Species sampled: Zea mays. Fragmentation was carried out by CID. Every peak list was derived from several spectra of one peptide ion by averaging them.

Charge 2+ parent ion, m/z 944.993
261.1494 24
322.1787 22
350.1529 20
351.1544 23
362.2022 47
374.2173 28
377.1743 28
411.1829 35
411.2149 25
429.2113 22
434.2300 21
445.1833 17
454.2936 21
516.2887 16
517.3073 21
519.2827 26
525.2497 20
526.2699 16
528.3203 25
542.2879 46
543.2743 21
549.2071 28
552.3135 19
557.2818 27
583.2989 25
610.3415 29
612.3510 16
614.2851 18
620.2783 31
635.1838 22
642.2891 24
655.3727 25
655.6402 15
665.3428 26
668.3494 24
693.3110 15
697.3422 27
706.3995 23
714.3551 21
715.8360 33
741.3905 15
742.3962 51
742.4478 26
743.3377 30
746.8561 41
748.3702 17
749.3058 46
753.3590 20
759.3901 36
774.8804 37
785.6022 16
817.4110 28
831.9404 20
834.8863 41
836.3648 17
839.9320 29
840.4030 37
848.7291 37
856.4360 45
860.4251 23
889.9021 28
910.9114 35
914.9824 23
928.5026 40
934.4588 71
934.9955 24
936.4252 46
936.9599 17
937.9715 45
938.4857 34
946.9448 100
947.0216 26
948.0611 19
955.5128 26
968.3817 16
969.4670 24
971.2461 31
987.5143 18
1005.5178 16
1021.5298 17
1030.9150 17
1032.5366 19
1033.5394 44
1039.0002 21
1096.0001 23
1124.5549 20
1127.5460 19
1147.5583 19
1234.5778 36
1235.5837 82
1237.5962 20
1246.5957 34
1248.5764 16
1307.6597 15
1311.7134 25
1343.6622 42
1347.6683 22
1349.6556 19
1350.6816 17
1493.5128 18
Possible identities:
  VNSQLISNVC[+57.0215]LDAISAGK [90%]
Molecular formula: C79H137N23O28S | Share of listed intensity explained: 23% | Bonds covered: 8 of 17 | Order taken from the database: V1-Q4, C10-D12, A13-I14, S15-K18
Interpreted peaks:
mz,ion
362.20,y4
411.18,b4-H2O
429.21,b4
525.25,b5-NH3
528.32,y6-H2O
542.29,b5
655.37,b6
665.34,y13-H2O++
742.40,b7
856.44,b8
934.46,y9
938.49,b9-NH3
955.51,b9
1033.54,y10
1147.56,y11
1234.58,y12
1343.66,b12
1347.67,y13